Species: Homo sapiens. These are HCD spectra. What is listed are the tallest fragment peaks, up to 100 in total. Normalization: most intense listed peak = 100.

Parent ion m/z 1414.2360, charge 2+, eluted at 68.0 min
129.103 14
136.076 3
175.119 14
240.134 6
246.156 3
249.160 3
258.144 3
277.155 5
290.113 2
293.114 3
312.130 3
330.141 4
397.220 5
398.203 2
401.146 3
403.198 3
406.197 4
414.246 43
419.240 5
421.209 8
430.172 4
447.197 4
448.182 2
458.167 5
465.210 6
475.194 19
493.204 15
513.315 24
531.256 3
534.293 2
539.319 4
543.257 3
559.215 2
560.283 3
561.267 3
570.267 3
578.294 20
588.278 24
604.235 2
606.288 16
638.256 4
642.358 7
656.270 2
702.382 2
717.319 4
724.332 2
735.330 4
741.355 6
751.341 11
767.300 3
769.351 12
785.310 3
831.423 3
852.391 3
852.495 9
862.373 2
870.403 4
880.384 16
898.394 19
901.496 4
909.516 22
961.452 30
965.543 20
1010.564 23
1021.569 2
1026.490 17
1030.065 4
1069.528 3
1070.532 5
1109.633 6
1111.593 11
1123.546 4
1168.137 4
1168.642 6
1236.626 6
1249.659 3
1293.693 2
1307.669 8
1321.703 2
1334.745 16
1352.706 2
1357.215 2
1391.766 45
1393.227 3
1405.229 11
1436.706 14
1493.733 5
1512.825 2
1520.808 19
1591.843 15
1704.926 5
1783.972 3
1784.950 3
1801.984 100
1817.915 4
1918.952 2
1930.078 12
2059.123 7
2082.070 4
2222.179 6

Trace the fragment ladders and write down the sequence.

Precursor at m/z 1414.2360 and 2+, hence neutral mass 2826.457 Da.

y series, read from the C-terminus, beginning at water plus a proton (19.018):
y1 175.119: +156.101 = R
y2 246.156: +71.037 = A
y4 414.246: +168.090 = tentatively A + P, order unknown
y5 513.315: +99.069 = V
y6 642.358: +129.043 = E
y8 852.495: +210.137 = tentatively L/I + P, order unknown
y9 909.516: +57.021 = G
y10 1010.564: +101.048 = T
y11 1109.633: +99.069 = V
y13 1334.745: +225.112 = tentatively P + Q, order unknown
y14 1391.766: +57.021 = G
y15 1520.808: +129.042 = E
y16 1591.843: +71.035 = A
y17 1704.926: +113.083 = L/I
y18 1801.984: +97.058 = P
y19 1930.078: +128.094 = K
y20 2059.123: +129.045 = E
y21 2222.179: +163.056 = Y
How far from the last y ion to MH+? 605.29 = residues left unassigned

The b-ion series, read from the N-terminus, with a start of 1.007 (one proton):
b? 330.141: +329.134 = residues left unassigned
b? 493.204: +163.063 = Y
b? 606.288: +113.084 = L/I
b? 769.351: +163.063 = Y
b? 898.394: +129.043 = E
b? 1026.490: +128.096 = K
b? 1123.546: +97.056 = P
b? 1236.626: +113.080 = L/I
b? 1307.669: +71.043 = A
b? 1436.706: +129.037 = E
b? 1493.733: +57.027 = G
b? 1817.915: +324.182 = residues left unassigned
b? 1918.952: +101.037 = T

These steps get as far as <gap 329.134>YLYEKPLAEG<gap 225.112>VTG<gap 210.137>EV<gap 168.090>AR, leaving the gaps open. L stands for leucine or isoleucine, which have the same mass.

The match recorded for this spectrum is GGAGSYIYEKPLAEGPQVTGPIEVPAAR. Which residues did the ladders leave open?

Gap 329.134 -> GGAGS (329.134)
Gap 225.112 -> PQ (225.111)
Gap 210.137 -> PI (210.137)
Gap 168.090 -> PA (168.090)
Peptide mass: 2826.455 Da (calculated).

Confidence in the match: 99%
Peaks accounted for: [(136.076, "imm Y"), (175.119, "y1"), (240.134, "int PAA"), (246.156, "y2"), (249.160, "int YI-CO"), (258.144, "int EK"), (277.155, "int YI"), (293.114, "int YE"), (312.130, "b5-H2O"), (330.141, "b5"), (397.220, "y4-NH3"), (403.198, "int YEK-H2O"), (406.197, "int IYE"), (414.246, "y4"), (421.209, "int YEK"), (465.210, "a6"), (475.194, "b6-H2O"), (493.204, "b6"), (513.315, "y5"), (534.293, "int IYEK"), (578.294, "a7"), (588.278, "b7-H2O"), (606.288, "b7"), (642.358, "y6"), (741.355, "a8"), (751.341, "b8-H2O"), (769.351, "b8"), (852.495, "y8"), (870.403, "a9"), (880.384, "b9-H2O"), (898.394, "b9"), (901.496, "y18²⁺"), (909.516, "y9"), (965.543, "y19²⁺"), (1010.564, "y10"), (1026.490, "b10"), (1030.065, "y20²⁺"), (1109.633, "y11"), (1111.593, "y21²⁺"), (1123.546, "b11"), (1168.137, "y22²⁺"), (1168.642, "y22²⁺ isotope"), (1236.626, "b12"), (1249.659, "y23²⁺"), (1307.669, "b13"), (1321.703, "y25²⁺"), (1334.745, "y13"), (1357.215, "y26²⁺"), (1391.766, "y14"), (1405.229, "p-H2O²⁺"), (1436.706, "b14"), (1493.733, "b15"), (1520.808, "y15"), (1591.843, "y16"), (1704.926, "y17"), (1783.972, "y18-H2O"), (1784.950, "y18-NH3"), (1801.984, "y18"), (1817.915, "b18"), (1918.952, "b19"), (1930.078, "y19"), (2059.123, "y20"), (2222.179, "y21")]